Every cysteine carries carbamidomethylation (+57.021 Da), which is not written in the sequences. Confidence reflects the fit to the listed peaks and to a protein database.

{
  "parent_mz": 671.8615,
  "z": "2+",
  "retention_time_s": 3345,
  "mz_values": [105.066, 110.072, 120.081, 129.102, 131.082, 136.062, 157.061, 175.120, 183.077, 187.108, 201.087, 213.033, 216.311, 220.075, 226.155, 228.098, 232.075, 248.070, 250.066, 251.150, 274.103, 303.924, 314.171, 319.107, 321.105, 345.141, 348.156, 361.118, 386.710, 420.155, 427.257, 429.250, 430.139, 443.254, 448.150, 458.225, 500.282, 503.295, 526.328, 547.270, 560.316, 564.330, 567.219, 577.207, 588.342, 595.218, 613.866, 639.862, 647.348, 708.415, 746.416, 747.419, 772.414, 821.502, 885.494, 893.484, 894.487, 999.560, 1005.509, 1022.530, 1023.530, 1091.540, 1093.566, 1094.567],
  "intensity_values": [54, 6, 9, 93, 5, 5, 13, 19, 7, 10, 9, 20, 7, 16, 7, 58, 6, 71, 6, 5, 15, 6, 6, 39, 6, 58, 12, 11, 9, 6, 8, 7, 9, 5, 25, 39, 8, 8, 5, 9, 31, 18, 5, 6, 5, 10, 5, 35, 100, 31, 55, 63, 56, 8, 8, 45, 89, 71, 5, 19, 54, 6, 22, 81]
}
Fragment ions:
m/z 175.120: y1 +R
m/z 547.270: y4 +PQM(+15.99)
m/z 772.414: y6 +PK
m/z 386.710: y6²⁺
m/z 885.494: y7 +L
m/z 443.254: y7²⁺
m/z 274.103: b3 +(+42.01)-SSG
m/z 345.141: b4 +A
m/z 458.225: b5 +L
m/z 708.415: y6-CH4SO
m/z 821.502: y7-CH4SO
m/z 639.862: prec-CH4SO²⁺
Ranking:
#1 (+42.01)-SSGALLPKPQM(+15.99)R - good, 90%
Chemical formula: C57H99N17O18S
Monoisotopic mass: 1341.7075 Da
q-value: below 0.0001
From protein: Cytochrome c oxidase subunit 6C (Cox6c, Q9CPQ1)
Protein positions: 2-13
Protein's organism: Mus musculus
Neutral mass: 1341.708 Da
Order not fixed by the main ion series: S1-G3, P7-K8, P9-M11
Probable co-eluting peptide: SCAEFVSGSQLR (2+, m/z 670.82): b2 248.070, b3 319.107, b4 448.150, y4 503.295, y5 560.316, b5 595.218, y6 647.348, y7 746.416, y8 893.484, y9 1022.530, y10 1093.566

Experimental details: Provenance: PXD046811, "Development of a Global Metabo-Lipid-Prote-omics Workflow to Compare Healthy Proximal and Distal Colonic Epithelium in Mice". Species: Mus musculus. Sample details: genotype: wild type; health: healthy. The protease used was trypsin. The peptide ions were fragmented by HCD; the mass spectrometer was Q Exactive HF-X.